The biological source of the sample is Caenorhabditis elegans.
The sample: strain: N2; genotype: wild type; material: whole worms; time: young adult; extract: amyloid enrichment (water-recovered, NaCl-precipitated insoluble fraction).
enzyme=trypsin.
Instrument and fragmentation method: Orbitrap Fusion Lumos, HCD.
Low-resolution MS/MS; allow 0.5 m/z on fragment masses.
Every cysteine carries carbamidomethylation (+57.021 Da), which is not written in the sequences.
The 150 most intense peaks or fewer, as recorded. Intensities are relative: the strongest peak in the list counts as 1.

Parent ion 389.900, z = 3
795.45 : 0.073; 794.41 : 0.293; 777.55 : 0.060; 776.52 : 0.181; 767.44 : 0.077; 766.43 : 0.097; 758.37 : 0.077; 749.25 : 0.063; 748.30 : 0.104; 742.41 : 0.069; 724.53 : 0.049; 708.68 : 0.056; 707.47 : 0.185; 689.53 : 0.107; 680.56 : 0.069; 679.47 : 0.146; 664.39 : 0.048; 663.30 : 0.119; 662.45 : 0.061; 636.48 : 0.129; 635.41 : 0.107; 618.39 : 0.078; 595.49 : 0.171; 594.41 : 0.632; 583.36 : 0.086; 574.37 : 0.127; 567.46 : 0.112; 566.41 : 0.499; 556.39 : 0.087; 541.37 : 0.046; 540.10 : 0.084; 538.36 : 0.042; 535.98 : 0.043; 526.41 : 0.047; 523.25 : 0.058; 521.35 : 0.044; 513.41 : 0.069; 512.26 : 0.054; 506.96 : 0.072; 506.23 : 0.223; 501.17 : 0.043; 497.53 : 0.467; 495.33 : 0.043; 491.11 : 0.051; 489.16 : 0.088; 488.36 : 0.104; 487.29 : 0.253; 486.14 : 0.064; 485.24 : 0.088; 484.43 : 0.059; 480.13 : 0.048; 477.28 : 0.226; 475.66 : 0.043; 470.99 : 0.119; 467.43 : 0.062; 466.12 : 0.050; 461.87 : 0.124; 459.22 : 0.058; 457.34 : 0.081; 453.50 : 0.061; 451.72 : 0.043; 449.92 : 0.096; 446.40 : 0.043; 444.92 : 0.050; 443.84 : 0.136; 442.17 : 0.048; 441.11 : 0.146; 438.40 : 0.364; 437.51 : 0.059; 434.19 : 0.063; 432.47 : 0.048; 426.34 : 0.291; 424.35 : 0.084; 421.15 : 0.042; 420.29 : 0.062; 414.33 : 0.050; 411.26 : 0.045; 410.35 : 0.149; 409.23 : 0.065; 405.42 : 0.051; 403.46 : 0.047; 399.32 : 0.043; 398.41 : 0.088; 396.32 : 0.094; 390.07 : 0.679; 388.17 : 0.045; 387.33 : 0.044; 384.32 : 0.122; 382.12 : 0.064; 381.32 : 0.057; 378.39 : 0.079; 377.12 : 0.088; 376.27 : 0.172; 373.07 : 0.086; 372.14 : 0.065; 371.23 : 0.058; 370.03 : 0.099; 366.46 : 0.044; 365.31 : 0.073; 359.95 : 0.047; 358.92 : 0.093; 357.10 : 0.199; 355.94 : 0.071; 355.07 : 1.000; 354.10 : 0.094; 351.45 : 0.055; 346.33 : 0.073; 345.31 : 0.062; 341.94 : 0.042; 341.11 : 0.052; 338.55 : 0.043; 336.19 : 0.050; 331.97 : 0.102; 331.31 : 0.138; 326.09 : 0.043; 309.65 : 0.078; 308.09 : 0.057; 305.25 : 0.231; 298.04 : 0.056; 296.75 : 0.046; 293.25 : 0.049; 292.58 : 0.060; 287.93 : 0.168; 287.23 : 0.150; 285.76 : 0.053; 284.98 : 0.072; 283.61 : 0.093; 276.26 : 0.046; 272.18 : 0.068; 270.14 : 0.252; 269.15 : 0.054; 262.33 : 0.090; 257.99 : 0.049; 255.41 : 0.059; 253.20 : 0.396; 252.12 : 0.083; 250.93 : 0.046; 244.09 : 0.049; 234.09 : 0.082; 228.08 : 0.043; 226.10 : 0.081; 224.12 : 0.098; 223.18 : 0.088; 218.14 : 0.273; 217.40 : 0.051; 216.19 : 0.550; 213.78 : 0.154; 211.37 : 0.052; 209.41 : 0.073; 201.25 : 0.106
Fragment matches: 218.14 = y2 +KA, 305.25 = y3 +S, 376.27 = y4 +A, 477.28 = y5 +T, 574.37 = y6 +P, 287.93 = y6 2+, 742.41 = y8 +PA, 449.92 = y9 2+ +R, 270.14 = b3 +GVI, 426.34 = b4 +R, 213.78 = b4 2+, 262.33 = b5 2+ +P, 594.41 = b6 +A, 540.10 = b11 2+, 287.23 = y3-H2O, 497.53 = y10-H2O 2+, 595.49 = b6 13C
Rank 1: GVIRPAPTASKA 99%
Mods: none | Elemental formula: C51H90N16O15 | Theoretical neutral mass: 1166.6772 Da | Explained intensity: 22% | Bond coverage: 9 of 11 | Protein: Dolichyl-diphosphooligosaccharide--protein glycosyltransferase subunit stt-3 (stt-3, P46975) | Protein positions: 746-757 | Order taken from the database: G1-I3